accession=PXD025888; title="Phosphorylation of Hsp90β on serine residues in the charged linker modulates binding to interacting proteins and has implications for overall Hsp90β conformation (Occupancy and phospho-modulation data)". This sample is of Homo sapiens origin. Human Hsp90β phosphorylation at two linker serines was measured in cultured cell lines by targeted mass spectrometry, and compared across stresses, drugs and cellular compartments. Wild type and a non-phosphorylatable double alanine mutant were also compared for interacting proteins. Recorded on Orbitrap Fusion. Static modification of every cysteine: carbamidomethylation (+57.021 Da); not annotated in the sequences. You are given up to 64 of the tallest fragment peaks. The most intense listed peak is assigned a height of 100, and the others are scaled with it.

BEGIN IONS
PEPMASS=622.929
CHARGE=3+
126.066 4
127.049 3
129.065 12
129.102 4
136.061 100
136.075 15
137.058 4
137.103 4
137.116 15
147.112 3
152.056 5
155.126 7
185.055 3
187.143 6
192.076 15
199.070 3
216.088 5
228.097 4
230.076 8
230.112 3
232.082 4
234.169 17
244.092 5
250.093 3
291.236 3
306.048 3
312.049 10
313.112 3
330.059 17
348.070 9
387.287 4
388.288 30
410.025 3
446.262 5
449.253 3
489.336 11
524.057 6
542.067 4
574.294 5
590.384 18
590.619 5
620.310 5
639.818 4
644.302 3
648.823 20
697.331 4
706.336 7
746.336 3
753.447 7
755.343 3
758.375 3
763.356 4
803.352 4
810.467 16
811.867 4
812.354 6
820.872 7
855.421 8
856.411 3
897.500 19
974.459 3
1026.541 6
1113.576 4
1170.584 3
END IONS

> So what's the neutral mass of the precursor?
1865.765 Da, calculated as (m/z − 1.00728) × 3.

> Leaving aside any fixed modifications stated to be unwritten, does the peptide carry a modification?
Yes, record phosphorylation on S7, a heavy SILAC label on K17 and a heavy SILAC label on K18.

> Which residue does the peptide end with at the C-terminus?
Lysine, K.

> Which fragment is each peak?
  155.126 y1
  291.236 y2
  388.288 y3
  489.336 y4
  590.384 y5
  753.447 y6
  810.467 y7
  897.500 y8
  449.253 y8^2+
  1026.541 y9
  1113.576 y10
  129.065 b2
  244.092 b3
  137.116 y1-H2O
  620.310 y12-H3PO4^2+
  648.823 y13-H3PO4^2+
  706.336 y14-H3PO4^2+
  763.356 y15-H3PO4^2+
  820.872 y16-H3PO4^2+
  230.076 internal DN
  234.169 internal PK[Label:13C(6)15N(2)]
  136.075 imm Y

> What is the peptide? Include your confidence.
  GADNDGS[Phospho]GSESGYTTPK[Label:13C(6)15N(2)]K[Label:13C(6)15N(2)]: 95%

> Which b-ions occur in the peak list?
b2 and b3.